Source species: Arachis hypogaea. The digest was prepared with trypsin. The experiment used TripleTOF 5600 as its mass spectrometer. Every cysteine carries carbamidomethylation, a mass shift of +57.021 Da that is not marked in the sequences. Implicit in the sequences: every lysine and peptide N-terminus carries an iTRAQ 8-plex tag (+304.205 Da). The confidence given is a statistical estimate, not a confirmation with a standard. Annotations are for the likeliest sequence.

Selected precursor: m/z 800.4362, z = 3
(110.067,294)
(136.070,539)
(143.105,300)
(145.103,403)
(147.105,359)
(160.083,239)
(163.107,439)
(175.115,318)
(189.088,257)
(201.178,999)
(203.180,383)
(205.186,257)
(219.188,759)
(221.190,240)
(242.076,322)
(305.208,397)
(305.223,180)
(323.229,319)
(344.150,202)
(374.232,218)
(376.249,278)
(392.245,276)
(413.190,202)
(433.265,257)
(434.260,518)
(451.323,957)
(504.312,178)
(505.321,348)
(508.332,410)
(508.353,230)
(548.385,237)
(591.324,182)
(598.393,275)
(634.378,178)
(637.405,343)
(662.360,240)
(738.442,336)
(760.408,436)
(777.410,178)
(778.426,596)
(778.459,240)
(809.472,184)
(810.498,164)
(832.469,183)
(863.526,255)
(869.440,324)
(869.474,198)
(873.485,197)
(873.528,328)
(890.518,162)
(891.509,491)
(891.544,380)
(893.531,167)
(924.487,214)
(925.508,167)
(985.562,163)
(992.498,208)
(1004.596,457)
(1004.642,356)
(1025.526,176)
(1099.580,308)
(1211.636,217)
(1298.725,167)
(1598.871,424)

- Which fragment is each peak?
  451.323 y1
508.332 y2
738.442 y4
809.472 y5
924.487 y6
392.245 b1
505.321 b2
634.378 b3
778.426 b5
891.509 b6
1004.596 b7
760.408 b5-H2O
873.485 b6-H2O

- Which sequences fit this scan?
  SLEGSLLNGSAAADATEGK
Certainty: very strong, 99%

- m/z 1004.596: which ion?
  For m/z 1004.596, the assignment is b7: the first 7 residues (SLEGSLL), charge 1+.

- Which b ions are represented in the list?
  b1, b2, b3, b5, b6 and b7.

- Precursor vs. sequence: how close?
  +2.8 ppm, based on a calculated m/z of 800.4340.

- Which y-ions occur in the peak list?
  y1, y2, y4, y5 and y6.